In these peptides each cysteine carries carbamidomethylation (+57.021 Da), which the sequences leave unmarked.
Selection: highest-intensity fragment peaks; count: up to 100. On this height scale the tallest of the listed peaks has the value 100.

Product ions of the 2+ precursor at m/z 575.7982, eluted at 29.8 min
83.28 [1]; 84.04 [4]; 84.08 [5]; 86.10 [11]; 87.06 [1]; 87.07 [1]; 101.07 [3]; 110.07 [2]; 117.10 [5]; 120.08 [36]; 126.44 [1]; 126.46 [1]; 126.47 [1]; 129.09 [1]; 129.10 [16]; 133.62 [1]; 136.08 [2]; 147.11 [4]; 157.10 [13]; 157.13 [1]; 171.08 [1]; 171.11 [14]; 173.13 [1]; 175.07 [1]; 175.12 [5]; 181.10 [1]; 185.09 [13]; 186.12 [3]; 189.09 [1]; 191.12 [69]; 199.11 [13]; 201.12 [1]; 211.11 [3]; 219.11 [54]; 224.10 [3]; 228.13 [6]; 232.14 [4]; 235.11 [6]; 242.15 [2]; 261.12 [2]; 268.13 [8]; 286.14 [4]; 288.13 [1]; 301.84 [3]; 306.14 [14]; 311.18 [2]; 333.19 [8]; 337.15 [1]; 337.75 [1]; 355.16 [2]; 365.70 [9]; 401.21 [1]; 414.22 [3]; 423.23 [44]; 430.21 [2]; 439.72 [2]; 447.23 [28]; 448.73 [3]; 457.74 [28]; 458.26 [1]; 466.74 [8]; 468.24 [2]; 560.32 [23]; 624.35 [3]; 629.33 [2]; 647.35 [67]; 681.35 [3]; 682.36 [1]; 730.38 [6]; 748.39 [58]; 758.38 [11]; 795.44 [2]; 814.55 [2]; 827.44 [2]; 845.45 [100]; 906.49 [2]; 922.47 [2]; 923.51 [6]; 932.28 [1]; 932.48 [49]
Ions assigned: Imm-L/I at 86.10, Imm-N at 87.06, Imm-F at 120.08, int(SP-CO) at 157.10, int(TS-H2O) at 171.08, int(PT-CO) at 171.11, int(SI-CO) at 173.13, y1 at 175.12, int(PT-H2O) at 181.10, int(SP) at 185.09, int(TS) at 189.09, a2 at 191.12, int(PT) at 199.11, int(SI) at 201.12, b2 at 219.11, int(IN) at 228.13, y2 at 232.14, int(FS) at 235.11, int(SPT-H2O) at 268.13, int(SPT) at 286.14, b3-H2O at 288.13, b3 at 306.14, y3 at 333.19, y7-H2O^2+ at 365.70, y8-H2O^2+ at 414.22, y8^2+ at 423.23, y4-NH3 at 430.21, y4 at 447.23, y9-H2O^2+ at 457.74, y9^2+ at 466.74, y5 at 560.32, y6-H2O at 629.33, y6 at 647.35, y7-H2O at 730.38, y7 at 748.39, y8-H2O at 827.44, y8 at 845.45, y9 at 932.48
First choice: AFSPTSINTGR, probability 99%
Modified residues: none | Molecular formula: C49H79N15O17 | Theoretical neutral mass: 1149.5778 Da | Error: +3.5 ppm | Matched intensity: 86% | Cleavages seen: 9 of 10 | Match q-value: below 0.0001 | Organism: Sordaria macrospora

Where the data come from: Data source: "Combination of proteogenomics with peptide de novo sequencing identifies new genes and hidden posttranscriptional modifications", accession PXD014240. Material from Sordaria macrospora was analysed. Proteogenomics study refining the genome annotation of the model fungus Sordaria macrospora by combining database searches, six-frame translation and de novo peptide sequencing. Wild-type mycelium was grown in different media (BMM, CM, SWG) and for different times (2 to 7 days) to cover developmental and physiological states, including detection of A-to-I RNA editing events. Sample details: strain: R19027 (wild type); genotype: wild type; genome: PRJNA391581; material: mycelium; time: 7 days; medium: BMM liquid medium; method: trypsin digestion, pH 8. The proteins underwent trypsin digestion.